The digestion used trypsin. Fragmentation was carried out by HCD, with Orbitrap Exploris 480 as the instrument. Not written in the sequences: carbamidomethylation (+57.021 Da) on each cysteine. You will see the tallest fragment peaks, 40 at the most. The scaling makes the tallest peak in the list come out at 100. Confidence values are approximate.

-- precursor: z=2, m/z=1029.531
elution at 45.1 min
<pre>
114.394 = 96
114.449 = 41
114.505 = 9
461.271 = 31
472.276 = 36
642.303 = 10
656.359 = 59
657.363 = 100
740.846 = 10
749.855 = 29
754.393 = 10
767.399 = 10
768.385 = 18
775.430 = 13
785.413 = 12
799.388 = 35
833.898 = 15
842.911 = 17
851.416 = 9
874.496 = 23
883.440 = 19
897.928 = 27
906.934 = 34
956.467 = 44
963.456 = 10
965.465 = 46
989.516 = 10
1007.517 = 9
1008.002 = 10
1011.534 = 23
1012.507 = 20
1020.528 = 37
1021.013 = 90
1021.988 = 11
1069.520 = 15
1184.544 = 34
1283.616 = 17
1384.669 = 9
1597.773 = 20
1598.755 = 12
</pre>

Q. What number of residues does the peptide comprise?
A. It has 18 residues.

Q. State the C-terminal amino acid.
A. Lysine (K)

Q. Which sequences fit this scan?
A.
1. RNLCHSTTVDVTNVSQVK 90%

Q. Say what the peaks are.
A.
461.27 → y4
775.43 → y7
874.50 → y8
989.52 → y9
1069.52 → b9
1184.54 → b10
1283.62 → b11
642.30 → b11++
1384.67 → b12
749.86 → b13++
1597.77 → b14
799.39 → b14++
842.91 → b15++
906.93 → b16++
956.47 → b17++
740.85 → b13-H2O++
833.90 → b15-H2O++
897.93 → b16-H2O++
1021.01 → precursor-NH3++

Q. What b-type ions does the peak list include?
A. b9, b10, b11, b12, b13, b14, b15, b16 and b17.